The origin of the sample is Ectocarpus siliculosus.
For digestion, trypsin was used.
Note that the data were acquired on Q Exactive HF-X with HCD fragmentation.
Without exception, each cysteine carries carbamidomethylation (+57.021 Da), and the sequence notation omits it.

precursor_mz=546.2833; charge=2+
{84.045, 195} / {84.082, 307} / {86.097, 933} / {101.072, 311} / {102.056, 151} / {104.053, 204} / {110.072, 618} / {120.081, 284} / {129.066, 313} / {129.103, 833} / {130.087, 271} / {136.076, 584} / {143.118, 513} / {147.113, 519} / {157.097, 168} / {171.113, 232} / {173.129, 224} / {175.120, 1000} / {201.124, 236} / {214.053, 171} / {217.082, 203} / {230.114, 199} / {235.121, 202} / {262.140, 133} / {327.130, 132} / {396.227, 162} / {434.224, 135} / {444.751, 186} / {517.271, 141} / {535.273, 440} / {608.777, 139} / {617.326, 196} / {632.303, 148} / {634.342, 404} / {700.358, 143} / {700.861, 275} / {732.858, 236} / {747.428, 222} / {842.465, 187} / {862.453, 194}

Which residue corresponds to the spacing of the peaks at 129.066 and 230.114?
The step is 101.048; threonine (T) has residue mass 101.048 and matches it.

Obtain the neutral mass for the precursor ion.
It comes to 1090.552 Da, via (m/z − 1.00728) × 2.

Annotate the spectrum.
147.113 [y1+], 262.140 [y2+], 434.224 [y4+], 535.273 [y5+], 634.342 [y6+], 747.428 [y7+], 862.453 [y8+], 129.066 [b2+], 230.114 [b3+], 129.103 [y1-H2O+], 130.087 [y1-NH3+], 327.130 [b4-H2O+], 101.072 [a2+], 84.082 [immonium K-NH3], 86.097 [immonium L/I]

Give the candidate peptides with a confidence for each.
GATDLVTATDK (almost certain)

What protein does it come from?
Inositol-1-monophosphatase (IMP, D8LTH8), residues 93 to 103.